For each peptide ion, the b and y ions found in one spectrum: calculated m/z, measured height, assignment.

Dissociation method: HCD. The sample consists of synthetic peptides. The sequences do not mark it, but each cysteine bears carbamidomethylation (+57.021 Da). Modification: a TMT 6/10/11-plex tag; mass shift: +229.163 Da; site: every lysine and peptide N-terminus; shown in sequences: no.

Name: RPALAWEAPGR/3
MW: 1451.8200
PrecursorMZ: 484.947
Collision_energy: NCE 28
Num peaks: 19
175.119 23 y1
193.639 6 b1^2
277.684 8 b3^2
329.193 28 y3
334.226 10 b4^2
358.180 7 y6^2
369.745 24 b5^2
386.271 5 b1
400.230 76 y4
462.784 27 b6^2
527.306 100 b7^2
529.273 54 y5
534.285 5 y10^2
562.824 84 b8^2
639.861 40 b10^2
667.445 4 b4
715.352 29 y6
738.482 12 b5
786.389 17 y7

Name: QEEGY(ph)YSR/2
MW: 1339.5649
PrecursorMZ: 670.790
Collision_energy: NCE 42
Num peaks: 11
175.119 100 y1
262.151 16 y2
358.229 46 b1
425.214 13 y3
487.271 44 b2
616.314 35 b3
673.335 79 b4
725.265 34 y5
854.308 10 y6
916.365 40 b5
983.351 9 y7

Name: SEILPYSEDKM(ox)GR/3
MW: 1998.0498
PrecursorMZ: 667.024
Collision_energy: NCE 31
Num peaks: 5
368.720 100 y4^2
446.245 33 b2
559.329 33 b3
672.413 100 b4
1263.631 67 b9

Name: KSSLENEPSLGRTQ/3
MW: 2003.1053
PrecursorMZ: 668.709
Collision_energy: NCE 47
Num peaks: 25
147.076 38 y1
248.124 38 y2
294.218 13 b1^2
337.734 30 b2^2
381.250 88 b3^2
404.225 6 y3
437.792 32 b4^2
461.247 26 y4
502.313 100 b5^2
559.335 79 b6^2
574.331 18 y5
587.428 19 b1
623.856 35 b7^2
661.363 41 y6
672.382 11 b8^2
674.460 5 b2
715.898 4 b9^2
758.416 100 y7
761.492 14 b3
874.576 7 b4
887.458 7 y8
1001.501 11 y9
1003.619 7 b5
1117.662 9 b6
1130.544 3 y10

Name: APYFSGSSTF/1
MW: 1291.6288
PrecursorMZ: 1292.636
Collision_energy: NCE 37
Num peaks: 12
166.086 2 y1
267.134 4 y2
301.207 100 b1
398.260 23 b2
561.323 41 b3
585.251 1 y6
708.392 20 b4
795.424 10 b5
852.445 6 b6
939.477 6 b7
992.436 2 y9
1026.509 3 b8

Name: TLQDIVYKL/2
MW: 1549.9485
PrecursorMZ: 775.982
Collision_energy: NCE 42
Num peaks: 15
331.218 51 b1
444.302 26 b2
489.360 28 y2
572.361 16 b3
652.423 35 y3
687.387 100 b4
710.434 5 b8^2
751.492 19 y4
800.472 33 b5
864.576 12 y5
899.540 23 b6
979.603 6 y6
1062.603 7 b7
1107.661 5 y7
1220.745 4 y8